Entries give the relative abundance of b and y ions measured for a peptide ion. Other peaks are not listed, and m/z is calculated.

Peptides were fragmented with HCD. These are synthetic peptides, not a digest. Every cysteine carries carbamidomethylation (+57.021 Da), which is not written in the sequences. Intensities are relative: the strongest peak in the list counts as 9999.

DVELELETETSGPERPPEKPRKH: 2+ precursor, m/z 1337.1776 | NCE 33
156.077(3325) y1
215.103(4165) b2
284.172(973) y2
344.145(9999) b3
457.229(4514) b4
537.326(4675) y4
586.272(5327) b5
665.421(7753) y5
685.886(1355) y11++
699.356(1728) b6
714.397(2427) y12++
757.913(1555) y13++
808.437(8236) y14++
828.399(1339) b7
872.958(1003) y15++
891.516(1050) y7
923.482(5219) y16++
988.003(687) y17++
988.569(9457) y8
1044.545(4350) y18++
1109.067(654) y19++
1144.670(1312) y9
1165.609(3569) y20++
1195.595(3044) b21++
1230.130(807) y21++
1259.643(6689) b22++
1279.664(6474) y22++

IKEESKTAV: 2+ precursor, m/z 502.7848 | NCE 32
118.086(626) y1
189.123(1366) y2
242.186(2236) b2
290.171(365) y3
371.229(1080) b3
418.266(911) y4
444.245(790) b8++
446.243(9999) y8++
505.298(1985) y5
634.341(1830) y6
715.398(690) b6
763.383(8925) y7
891.478(2370) y8

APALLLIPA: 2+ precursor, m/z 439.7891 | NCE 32
169.097(679) b2
187.108(9999) y2
240.134(509) b3
353.218(919) b4
466.302(1608) b5
579.386(1561) b6

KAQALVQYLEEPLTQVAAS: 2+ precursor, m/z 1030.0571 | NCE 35
106.050(299) y1
177.087(1100) y2
200.139(1982) b2
248.124(343) y3
328.198(1590) b3
347.193(457) y4
399.235(1720) b4
475.251(327) y5
508.300(1304) b9++
512.319(5410) b5
572.822(1666) b10++
611.388(8256) b6
637.343(1244) b11++
685.869(963) b12++
739.446(4436) b7
742.411(482) b13++
786.436(887) y8
792.935(732) b14++
902.509(5068) b8
906.499(680) b16++
1015.594(4233) b9
1144.636(3845) b10
1273.679(9999) b11
1483.816(589) b13

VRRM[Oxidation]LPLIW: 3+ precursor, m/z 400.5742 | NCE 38
205.097(9999) y1
206.643(1925) b3++
256.177(290) b2
280.160(2951) b4++
318.181(646) y2
336.702(3476) b5++
385.229(4150) b6++
412.278(764) b3
441.771(7607) b7++
498.313(305) b8++
559.313(201) b4
769.450(1015) b6
882.534(1064) b7

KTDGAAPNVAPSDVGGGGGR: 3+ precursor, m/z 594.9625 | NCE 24
173.092(77) b3++
321.166(112) b7++
346.183(121) y4
378.188(1277) b8++
403.205(611) y5
427.722(5551) b9++
429.707(9574) y10++
460.226(2746) y6
463.241(2010) b10++
465.225(1409) y11++
511.767(128) b11++
544.273(1051) b6
559.295(833) y7
612.796(417) b13++
620.307(317) y14++
641.325(132) b7
662.331(284) b14++
674.322(642) y8
755.368(3950) b8
761.354(709) y9
854.437(2203) b9
858.406(9999) y10
925.474(3615) b10
929.444(679) y11
1224.585(158) b13